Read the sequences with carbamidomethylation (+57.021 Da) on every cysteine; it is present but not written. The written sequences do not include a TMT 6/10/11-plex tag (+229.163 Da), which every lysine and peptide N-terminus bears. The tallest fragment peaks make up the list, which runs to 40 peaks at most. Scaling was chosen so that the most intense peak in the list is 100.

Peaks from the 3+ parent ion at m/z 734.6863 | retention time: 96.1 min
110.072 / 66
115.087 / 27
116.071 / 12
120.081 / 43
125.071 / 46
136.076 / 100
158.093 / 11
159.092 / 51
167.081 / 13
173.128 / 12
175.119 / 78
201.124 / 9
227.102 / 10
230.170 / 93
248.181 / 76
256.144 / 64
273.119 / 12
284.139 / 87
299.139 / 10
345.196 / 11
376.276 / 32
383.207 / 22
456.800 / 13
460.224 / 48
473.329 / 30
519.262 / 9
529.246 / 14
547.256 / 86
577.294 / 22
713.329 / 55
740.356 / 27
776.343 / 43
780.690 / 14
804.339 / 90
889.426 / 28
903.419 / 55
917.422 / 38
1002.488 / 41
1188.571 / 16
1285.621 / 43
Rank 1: DDSPCIPWVYYSTVDR - confident, 99%
Modified residues: only the fixed ones | Elemental formula: C96[13C]4H145N22[15N]O31S | Calculated mass: 2201.0302 Da | Mass error: +3.1 ppm | Bond coverage: 11 of 15 | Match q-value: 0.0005 | Organism: Bos taurus | Neutral mass: 2201.037 Da | Order not fixed by the main ion series: P4-C5, S12-D15
Peaks accounted for:
110.072 / 66 unassigned
115.087 / 27 unassigned
116.071 / 12 unassigned
120.081 / 43 unassigned
125.071 / 46 unassigned
136.076 / 100 immonium Y
158.093 / 11 y1-NH3
159.092 / 51 immonium W
167.081 / 13 unassigned
173.128 / 12 int TV-CO
175.119 / 78 y1
201.124 / 9 int TV
227.102 / 10 unassigned
230.170 / 93 cleaved tag
248.181 / 76 unassigned
256.144 / 64 int PW-CO
273.119 / 12 y2-NH3
284.139 / 87 int PW
299.139 / 10 unassigned
345.196 / 11 b1
376.276 / 32 unassigned
383.207 / 22 int PWV
456.800 / 13 unassigned
460.224 / 48 b2
473.329 / 30 unassigned
519.262 / 9 a3
529.246 / 14 b3-H2O
547.256 / 86 b3
577.294 / 22 y5
713.329 / 55 unassigned
740.356 / 27 y6
776.343 / 43 a5
780.690 / 14 unassigned
804.339 / 90 b5
889.426 / 28 a6
903.419 / 55 y7
917.422 / 38 b6
1002.488 / 41 y8
1188.571 / 16 y9
1285.621 / 43 y10

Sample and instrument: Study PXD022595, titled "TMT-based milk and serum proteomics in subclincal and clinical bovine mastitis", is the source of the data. Sample origin: Bos taurus. Protease used: trypsin. Data acquired on Q Exactive.